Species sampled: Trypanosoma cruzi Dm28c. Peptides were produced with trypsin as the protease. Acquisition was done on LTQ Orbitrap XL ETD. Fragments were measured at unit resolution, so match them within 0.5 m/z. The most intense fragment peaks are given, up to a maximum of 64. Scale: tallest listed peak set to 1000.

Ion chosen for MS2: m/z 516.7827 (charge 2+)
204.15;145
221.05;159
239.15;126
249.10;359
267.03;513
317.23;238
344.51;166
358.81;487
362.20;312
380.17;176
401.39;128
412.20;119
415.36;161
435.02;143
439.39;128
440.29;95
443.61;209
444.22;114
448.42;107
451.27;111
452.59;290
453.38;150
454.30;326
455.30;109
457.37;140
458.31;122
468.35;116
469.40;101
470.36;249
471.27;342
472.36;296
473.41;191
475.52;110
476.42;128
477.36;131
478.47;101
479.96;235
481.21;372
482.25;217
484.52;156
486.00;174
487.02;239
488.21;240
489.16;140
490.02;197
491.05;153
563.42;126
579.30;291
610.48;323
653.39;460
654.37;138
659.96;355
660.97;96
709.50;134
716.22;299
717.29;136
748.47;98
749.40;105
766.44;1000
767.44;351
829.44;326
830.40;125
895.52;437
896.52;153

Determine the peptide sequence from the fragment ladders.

A neutral mass of 1031.551 Da follows from the precursor at m/z 516.7827 with charge 2+.

y ions read from the C-terminal end; the starting point is water plus a proton (19.018):
y2 204.15: +185.13 = a gap (could be A + N, or G + K/Q, in either order)
y3 317.23: +113.08 = L/I
y4 454.30: +137.07 = H
y6 653.39: +199.09 = a gap (could be A + K/Q, in either order)
y7 766.44: +113.05 = L/I
y8 895.52: +129.08 = E
Step from the final y ion to the whole peptide (MH+): 137.04 = H

b fragments, read from the N-terminus, starting with one proton (1.007):
b2 267.03: +266.02 = a gap (could be E + H, in either order)
b3 380.17: +113.14 = L/I
b4 451.27: +71.10 = A
b5 579.30: +128.03 = K/Q
b7 829.44: +250.14 = a gap (could be H + L/I, or S + Y, in either order)
Last b ion to MH+ minus water: 185.11 = a gap (could be A + N, or G + K/Q, in either order)

Sequence with mass gaps: HELA(K/Q)HL(185.13 Da). Read L as L or I.

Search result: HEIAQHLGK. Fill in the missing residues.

The gap of 185.13 is GK, calculated 185.116.
The whole peptide comes to 1031.551 Da, against 1031.551 measured.

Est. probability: 99%
Fragment matches:
  204.15 y2
  239.15 a2
  249.10 b2-H2O
  267.03 b2
  317.23 y3
  358.81 b6++
  362.20 b3-H2O
  380.17 b3
  448.42 y8++
  451.27 b4
  454.30 y4
  455.30 y4 M+1
  579.30 b5
  653.39 y6
  654.37 y6 M+1
  749.40 y7-NH3
  766.44 y7
  767.44 y7 M+1
  829.44 b7
  830.40 b7 M+1
  895.52 y8
  896.52 y8 M+1